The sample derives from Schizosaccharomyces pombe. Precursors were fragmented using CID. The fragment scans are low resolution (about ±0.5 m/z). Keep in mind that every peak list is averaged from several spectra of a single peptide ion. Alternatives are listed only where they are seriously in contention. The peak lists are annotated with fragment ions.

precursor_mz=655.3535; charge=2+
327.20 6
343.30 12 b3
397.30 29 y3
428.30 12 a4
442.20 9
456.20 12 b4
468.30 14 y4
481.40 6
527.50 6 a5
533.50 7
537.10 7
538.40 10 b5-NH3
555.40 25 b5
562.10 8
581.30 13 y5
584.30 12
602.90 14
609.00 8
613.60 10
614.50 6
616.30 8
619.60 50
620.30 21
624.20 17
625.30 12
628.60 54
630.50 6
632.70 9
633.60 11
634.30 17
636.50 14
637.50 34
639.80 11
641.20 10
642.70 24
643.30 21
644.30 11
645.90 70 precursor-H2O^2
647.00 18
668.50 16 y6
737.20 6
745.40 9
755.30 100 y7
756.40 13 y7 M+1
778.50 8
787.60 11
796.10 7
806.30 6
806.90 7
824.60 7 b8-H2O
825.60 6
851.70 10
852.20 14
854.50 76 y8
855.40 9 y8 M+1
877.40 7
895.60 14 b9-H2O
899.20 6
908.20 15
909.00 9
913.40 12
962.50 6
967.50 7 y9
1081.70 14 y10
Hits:
#1 IDNLVSSIASYK | 99%
Monoisotopic mass: 1308.6925 Da; Backbone bonds with an ion: 8 of 11; Order taken from the database: I1-D2, S10-K12